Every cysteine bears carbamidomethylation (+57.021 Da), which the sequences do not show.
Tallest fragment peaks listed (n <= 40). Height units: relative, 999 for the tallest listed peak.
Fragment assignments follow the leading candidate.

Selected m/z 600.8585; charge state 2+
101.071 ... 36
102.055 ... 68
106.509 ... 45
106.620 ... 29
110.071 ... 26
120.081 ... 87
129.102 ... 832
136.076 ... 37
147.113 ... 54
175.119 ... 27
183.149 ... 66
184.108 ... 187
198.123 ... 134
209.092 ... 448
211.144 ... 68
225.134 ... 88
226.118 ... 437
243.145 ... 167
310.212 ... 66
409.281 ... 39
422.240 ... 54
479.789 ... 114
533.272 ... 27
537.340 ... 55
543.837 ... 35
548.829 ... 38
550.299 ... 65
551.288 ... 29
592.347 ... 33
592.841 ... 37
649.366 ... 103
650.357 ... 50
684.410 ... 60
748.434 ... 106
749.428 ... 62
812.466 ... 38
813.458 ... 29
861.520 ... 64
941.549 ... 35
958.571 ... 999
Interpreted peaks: imm Q at 101.07, imm F at 120.08, y1-H2O at 129.10, y1 at 147.11, internal-PL-CO at 183.15, internal-PL at 211.14, b2-H2O at 225.13, b2-NH3 at 226.12, b2 at 243.15, internal-PLV at 310.21, internal-PLVV at 409.28, y3 at 422.24, y8^2 at 479.79, y4-NH3 at 533.27, internal-PLVVQ at 537.34, y9^2 at 543.84, y4 at 550.30, precursor-NH3^2 at 592.35, y5 at 649.37, internal-PLVVQF at 684.41, y6 at 748.43, y7 at 861.52, y8-NH3 at 941.55, y8 at 958.57
Peptide: NKPLVVQFQK
Probability correct: 99%
Next best: none
PTMs: none
Monoisotopic mass: 1199.7026 Da
Residues the ladder does not order: F8-Q9

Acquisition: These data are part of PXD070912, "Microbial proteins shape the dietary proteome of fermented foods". Conditions of this sample: material: tempeh; extract: SDS lysate, S-Trap tryptic peptides. Digested with trypsin. How were the spectra acquired? On Orbitrap Exploris 480, using HCD.